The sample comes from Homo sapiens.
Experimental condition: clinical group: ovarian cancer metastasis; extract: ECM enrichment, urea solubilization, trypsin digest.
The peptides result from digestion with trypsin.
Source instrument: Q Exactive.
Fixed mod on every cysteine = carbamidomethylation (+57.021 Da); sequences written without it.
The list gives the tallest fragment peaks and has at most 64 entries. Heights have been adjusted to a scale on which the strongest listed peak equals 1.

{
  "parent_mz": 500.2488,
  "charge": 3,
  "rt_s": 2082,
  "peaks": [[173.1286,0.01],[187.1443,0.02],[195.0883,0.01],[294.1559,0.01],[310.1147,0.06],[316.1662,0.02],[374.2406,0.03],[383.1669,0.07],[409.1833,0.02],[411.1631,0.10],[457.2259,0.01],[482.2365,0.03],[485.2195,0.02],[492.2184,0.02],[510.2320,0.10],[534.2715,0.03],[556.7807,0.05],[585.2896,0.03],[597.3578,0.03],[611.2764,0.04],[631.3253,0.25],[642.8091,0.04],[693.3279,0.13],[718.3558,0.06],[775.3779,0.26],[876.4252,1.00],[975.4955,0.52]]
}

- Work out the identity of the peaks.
  374.2406 y4
534.2715 y5 +C
631.3253 y6 +P
316.1662 y6^2+
718.3558 y7 +S
775.3779 y8 +G
876.4252 y9 +T
975.4955 y10 +V
556.7807 y11^2+ +H
585.2896 y12^2+ +G
642.8091 y13^2+ +D
693.3279 y14^2+ +T
611.2764 b13-H2O^2+
187.1443 a2
195.0883 int. GH
294.1559 int. GHV
310.1147 int. DGH
409.1833 int. DGHV
411.1631 int. TDGH
485.2195 int. PCGGI

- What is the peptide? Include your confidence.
  ITDGHVTGSPCGGIK
Probability correct: 99%

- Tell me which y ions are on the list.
  y4, y5, y6, y7, y8, y9, y10, y11, y12, y13 and y14.

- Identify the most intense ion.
  Ion: y9. m/z: 876.4252. Corresponds to the last 9 residues (TGSPCGGIK), charge 1+.